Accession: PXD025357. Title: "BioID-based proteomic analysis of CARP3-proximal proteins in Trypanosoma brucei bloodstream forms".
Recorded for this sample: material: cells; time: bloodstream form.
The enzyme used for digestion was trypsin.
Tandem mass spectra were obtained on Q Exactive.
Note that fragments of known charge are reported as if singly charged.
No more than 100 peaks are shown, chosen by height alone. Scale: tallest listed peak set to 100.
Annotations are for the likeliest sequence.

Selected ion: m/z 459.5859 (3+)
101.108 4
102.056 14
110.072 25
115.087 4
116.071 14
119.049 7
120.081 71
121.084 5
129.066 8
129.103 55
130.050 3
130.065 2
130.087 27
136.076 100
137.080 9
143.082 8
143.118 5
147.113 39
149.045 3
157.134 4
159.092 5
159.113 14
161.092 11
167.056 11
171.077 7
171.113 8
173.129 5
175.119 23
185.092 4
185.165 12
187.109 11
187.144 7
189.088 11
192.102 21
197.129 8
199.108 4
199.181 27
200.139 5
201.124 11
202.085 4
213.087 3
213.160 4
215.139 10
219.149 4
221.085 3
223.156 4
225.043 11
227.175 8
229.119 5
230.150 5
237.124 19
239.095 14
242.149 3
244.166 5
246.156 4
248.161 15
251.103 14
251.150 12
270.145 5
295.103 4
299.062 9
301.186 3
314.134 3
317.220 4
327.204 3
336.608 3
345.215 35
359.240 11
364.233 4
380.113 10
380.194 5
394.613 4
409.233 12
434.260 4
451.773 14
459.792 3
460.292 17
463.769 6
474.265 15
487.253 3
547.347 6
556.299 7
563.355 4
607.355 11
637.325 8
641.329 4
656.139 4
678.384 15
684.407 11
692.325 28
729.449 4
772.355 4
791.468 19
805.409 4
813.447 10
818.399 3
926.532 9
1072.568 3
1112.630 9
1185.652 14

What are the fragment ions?
147.11	y1 +K
248.16	y2 +T
434.26	y4 +SV
547.35	y5 +L
684.41	y6 +H
813.45	y7 +E
926.53	y8 +I
463.77	y8++
1112.63	y10 +SV
129.10	y1-H2O
130.09	y1-NH3
230.15	y2-H2O
116.07	y2-NH3++
556.30	b10-H2O++
237.12	a2
380.19	internal-IEH
101.11	K immonium
102.06	E immonium
110.07	H immonium
136.08	Y immonium
137.08	Y immonium M+1

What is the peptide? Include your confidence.
YTSVIEHLSVTK
Match confidence: 0.99

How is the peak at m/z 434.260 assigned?
The peak at m/z 434.260 is assigned to y4, which represents the last 4 residues (SVTK), charge 1+.